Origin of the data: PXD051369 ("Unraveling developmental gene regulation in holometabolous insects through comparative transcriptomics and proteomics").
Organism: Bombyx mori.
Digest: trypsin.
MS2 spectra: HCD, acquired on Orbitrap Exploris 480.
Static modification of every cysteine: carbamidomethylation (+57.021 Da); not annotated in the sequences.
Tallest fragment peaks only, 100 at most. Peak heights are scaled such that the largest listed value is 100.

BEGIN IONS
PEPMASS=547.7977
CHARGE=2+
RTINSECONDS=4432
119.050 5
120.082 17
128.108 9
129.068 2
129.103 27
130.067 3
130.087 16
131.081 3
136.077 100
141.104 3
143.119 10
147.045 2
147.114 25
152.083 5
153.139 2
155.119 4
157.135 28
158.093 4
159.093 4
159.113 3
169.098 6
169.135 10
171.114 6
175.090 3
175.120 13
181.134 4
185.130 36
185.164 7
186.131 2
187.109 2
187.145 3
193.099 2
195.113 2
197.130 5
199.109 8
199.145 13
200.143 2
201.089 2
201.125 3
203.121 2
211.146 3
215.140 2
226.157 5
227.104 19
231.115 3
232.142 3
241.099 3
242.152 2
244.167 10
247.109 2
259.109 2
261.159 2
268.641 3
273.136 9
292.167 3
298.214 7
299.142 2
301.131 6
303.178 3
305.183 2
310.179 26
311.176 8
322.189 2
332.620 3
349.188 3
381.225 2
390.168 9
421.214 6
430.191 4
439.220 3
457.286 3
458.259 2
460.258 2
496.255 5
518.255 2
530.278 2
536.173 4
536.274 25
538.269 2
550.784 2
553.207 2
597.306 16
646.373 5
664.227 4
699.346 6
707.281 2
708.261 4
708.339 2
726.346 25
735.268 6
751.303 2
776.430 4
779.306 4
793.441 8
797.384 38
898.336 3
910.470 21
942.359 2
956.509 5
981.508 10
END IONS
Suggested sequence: LALAETFSSR, confident
Formula: C48H79N13O16 | Calculated monoisotopic mass: 1093.5768 Da | Mass error: +3.7 ppm | Backbone bonds with an ion: 8 of 9 | Source protein: DNA repair protein RAD50 (A0A8R2LWW5) | Position in protein: 1214-1223 | Taxon: Bombyx mori | Measured neutral mass: 1093.581 Da | Order not fixed by the main ion series: none
Peak assignments:
- y1, 175.120
- y3, 349.188
- y4, 496.255
- y5, 597.306
- y6, 726.346
- y7, 797.384
- y8, 910.470
- y9, 981.508
- b2, 185.130
- b3, 298.214
- y1-NH3, 158.093
- y6-H2O, 708.339
- a2, 157.135
- imm(F), 120.082
- b2 13C, 186.131